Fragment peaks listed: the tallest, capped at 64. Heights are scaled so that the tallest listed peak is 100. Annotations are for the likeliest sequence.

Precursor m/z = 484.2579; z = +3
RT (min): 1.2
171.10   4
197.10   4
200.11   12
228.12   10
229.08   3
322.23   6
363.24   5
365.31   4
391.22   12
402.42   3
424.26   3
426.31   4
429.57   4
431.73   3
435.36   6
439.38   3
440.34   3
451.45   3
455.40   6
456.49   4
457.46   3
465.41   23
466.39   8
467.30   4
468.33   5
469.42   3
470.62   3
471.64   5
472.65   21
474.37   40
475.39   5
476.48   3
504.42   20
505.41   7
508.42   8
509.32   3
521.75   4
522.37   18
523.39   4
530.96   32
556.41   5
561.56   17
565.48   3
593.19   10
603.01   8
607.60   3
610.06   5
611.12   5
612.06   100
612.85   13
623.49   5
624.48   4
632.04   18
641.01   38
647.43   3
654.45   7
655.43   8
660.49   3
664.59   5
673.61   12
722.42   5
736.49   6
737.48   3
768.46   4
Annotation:
- 322.23: y2 +FR
- 435.36: y3 +I
- 522.37: y4 +S
- 722.42: y6 +EA
- 474.37: y8++ +PQ
- 530.96: y9++ +L
- 612.06: y10++ +Y
- 641.01: y11++ +G
- 171.10: b2 +GI
- 228.12: b3 +G
- 391.22: b4 +Y
- 632.04: y11-H2O++
- 200.11: a3
- 465.41: b9++ or y8-H2O++
- 504.42: b5 or y4-H2O
- 523.39: y4 isotope
Assignment: GIGYLPQEASIFR
Confidence in the match: confident, 99%
Next best: n/a
Modified residues: none | Chemical formula: C67H103N17O19 | Calculated mass: 1449.7616 Da | Explained intensity: 57% | Bond coverage: 8 of 12 | Precursor neutral mass: 1449.752 Da | Order not fixed by the main ion series: G1-I2, P6-Q7, E8-A9, F12-R13

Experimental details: The proteins were cleaved with trypsin. Which instrument? LTQ Orbitrap Velos. Expect fragment mass errors of up to 0.5 m/z.